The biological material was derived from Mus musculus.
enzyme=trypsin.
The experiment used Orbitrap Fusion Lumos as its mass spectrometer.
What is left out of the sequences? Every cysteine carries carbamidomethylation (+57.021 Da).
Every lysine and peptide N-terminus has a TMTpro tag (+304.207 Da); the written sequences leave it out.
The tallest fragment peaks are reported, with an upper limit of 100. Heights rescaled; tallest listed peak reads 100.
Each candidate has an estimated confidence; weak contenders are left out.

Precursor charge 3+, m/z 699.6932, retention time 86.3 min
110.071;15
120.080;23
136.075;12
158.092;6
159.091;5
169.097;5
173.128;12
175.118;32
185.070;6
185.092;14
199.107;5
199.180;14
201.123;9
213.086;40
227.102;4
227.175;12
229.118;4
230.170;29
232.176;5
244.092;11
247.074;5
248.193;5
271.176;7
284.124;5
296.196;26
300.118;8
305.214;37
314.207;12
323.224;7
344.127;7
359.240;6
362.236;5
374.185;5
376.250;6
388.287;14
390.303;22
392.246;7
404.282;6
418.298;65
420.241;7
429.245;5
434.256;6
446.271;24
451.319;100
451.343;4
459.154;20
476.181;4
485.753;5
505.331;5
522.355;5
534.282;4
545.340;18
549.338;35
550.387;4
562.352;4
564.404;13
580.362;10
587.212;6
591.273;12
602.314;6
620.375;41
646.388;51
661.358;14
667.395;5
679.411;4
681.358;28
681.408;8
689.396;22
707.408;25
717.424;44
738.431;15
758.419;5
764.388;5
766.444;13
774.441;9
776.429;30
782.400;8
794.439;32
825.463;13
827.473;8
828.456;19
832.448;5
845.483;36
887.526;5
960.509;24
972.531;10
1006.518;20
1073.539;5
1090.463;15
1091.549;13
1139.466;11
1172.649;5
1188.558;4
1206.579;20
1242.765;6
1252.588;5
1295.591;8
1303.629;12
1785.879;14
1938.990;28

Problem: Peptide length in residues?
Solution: The peptide has 17 residues.

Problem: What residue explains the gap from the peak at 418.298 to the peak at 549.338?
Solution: gap=131.040; residue=methionine (M); residue mass=131.040

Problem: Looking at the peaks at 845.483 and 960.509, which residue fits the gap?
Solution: That is a gap of 115.026, so it matches aspartate (D) (residue mass 115.027).

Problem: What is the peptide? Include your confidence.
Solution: IMASSPDMDQATVSALR (prob. 0.99)

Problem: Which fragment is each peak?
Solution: 418.298 is b1, 646.388 is y6, 717.424 is y7, 620.375 is b3, 213.086 is internal PD, 305.214 is cleaved tag, 845.483 is y8, 549.338 is b2, 794.439 is b5, 175.118 is y1, 776.429 is b5-18, 707.408 is b4, 960.509 is y9, 446.271 is y4, 390.303 is a1, 689.396 is b4-18, 459.154 is internal PDMD, 1006.518 is b7, 1206.579 is y11, 828.456 is y8-17, 545.340 is y5, 185.092 is internal SP, 1091.549 is y10, 766.444 is a5, 1303.629 is y12, 173.128 is internal TV-28, 244.092 is internal DQ, 201.123 is internal TV, 300.118 is internal SPD, 827.473 is y8-18, 271.176 is y2-17, 344.127 is internal PDM, 158.092 is y1-17, 587.212 is internal PDMDQ, 359.240 is y3, 429.245 is y4-17, 1073.539 is y10-18, 247.074 is internal DM, 1252.588 is b9, 679.411 is a4, 1188.558 is y11-18

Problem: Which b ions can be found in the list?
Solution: b1, b2, b3, b4, b5, b7 and b9.

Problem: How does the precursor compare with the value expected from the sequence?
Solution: Compared with the calculated m/z (699.6928), the error amounts to +0.5 ppm.

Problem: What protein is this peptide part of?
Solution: Pyrroline-5-carboxylate reductase 1, mitochondrial (Pycr1, Q922W5), residues 30 to 46.